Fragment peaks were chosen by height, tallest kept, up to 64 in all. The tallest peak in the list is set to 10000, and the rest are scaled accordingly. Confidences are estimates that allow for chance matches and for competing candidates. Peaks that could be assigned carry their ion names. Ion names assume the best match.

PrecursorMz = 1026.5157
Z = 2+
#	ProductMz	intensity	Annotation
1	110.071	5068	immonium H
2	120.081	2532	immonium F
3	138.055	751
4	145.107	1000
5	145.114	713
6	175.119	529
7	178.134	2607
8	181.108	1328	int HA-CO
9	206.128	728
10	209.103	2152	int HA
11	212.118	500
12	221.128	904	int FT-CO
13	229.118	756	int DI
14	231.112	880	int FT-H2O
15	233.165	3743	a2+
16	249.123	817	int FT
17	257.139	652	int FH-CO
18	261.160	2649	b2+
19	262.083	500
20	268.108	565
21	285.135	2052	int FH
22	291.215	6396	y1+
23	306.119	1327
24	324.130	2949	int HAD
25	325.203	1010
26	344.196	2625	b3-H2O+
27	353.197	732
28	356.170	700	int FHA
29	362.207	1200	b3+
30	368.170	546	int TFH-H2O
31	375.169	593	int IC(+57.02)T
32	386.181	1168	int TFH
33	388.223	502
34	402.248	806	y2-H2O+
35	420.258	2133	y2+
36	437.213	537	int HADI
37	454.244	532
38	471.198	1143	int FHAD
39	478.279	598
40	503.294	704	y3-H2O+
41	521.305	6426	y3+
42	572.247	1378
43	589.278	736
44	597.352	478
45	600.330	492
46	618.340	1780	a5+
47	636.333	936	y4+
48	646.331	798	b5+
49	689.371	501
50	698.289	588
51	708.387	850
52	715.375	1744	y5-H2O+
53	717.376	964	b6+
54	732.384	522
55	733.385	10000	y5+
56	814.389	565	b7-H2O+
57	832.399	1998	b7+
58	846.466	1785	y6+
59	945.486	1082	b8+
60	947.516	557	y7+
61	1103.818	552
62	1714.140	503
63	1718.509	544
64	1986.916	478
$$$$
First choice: LFTFHADIC(+57.02)TLPDTEK(+144.10)
How sure: 0.99
Not ruled out: none close
Mods: carbamidomethylation on C9 and an iTRAQ 4-plex tag on K16
Chemical formula: C90[13C]3H142N21[15N]O28S
Monoisotopic mass: 2051.0156 Da
Backbone bonds with an ion: 13 of 15
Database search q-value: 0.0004
Residues the ladder does not order: L1-F2, F4-H5

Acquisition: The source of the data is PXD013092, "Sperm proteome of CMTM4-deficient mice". Sample from Mus musculus. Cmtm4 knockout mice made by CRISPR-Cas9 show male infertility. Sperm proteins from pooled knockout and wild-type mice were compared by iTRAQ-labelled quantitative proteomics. Experimental condition: material: sperm; itraq mix: Cmtm4 knockout and wild type. The peptides come from proteins digested with trypsin. The instrument in this experiment was Q Exactive.